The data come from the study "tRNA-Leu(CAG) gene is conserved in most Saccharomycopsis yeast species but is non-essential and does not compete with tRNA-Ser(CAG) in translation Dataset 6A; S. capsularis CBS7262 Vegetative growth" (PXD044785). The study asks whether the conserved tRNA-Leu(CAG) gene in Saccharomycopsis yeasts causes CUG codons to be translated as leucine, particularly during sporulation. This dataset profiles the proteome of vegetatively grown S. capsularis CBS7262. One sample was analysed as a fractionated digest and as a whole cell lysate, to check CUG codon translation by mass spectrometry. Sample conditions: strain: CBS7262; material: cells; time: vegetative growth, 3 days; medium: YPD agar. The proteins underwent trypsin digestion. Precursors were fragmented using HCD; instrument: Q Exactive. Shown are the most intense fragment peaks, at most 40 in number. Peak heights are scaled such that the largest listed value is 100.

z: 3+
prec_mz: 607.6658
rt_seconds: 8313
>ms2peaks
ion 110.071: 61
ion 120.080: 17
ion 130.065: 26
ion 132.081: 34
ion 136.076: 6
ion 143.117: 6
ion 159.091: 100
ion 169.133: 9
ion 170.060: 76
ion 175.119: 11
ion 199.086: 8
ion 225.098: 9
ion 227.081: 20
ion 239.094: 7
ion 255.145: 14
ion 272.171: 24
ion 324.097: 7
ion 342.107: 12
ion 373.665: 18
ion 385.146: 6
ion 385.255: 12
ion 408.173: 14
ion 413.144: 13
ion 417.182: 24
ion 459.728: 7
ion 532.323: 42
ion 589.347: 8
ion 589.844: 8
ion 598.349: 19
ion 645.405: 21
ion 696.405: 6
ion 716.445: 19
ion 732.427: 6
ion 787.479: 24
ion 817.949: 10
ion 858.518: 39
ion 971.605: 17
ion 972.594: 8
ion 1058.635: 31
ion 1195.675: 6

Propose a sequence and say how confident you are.
1. WGDAPVHSIAAALFLPR, probability 99%

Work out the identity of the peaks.
110.071 immonium H, 120.080 immonium F, 159.091 immonium W, 175.119 y1, 225.098 internal HS, 255.145 y2-17, 272.171 y2, 385.255 y3, 532.323 y4, 589.347 y11-18(2+), 589.844 y11-18(2+) M+1, 598.349 y11(2+), 645.405 y5, 696.405 y13(2+), 716.445 y6, 787.479 y7, 817.949 y16(2+), 858.518 y8, 971.605 y9, 1058.635 y10

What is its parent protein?
Alpha-1,2-mannosyltransferase (DASC09_046220, A0AAV5QSB1, Saccharomycopsis crataegensis), residues 354 to 370.

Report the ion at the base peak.
m/z 159.091: immonium W, the immonium ion of tryptophan.